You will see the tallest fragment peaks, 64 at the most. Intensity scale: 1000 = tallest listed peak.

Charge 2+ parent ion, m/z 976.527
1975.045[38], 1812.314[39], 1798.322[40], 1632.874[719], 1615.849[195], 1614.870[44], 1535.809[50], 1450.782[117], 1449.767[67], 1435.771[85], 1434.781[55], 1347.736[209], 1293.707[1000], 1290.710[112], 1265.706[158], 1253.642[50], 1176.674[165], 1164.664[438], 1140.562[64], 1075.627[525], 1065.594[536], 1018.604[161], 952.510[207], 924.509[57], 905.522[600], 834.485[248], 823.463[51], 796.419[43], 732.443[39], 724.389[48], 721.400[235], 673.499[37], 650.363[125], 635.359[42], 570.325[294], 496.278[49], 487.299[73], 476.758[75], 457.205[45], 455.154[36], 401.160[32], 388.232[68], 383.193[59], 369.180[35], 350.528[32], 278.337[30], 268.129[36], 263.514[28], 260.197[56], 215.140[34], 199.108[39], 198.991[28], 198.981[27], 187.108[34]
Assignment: no peptide assigned

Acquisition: The sample was sourced from Saccharomyces cerevisiae. The sample: material: affinity pull-down eluate. The protease here was trypsin. The measurements were made on Orbitrap Fusion Lumos. These are deconvoluted peaks, so an ion of higher charge, the precursor included, can appear at its 1+ m/z.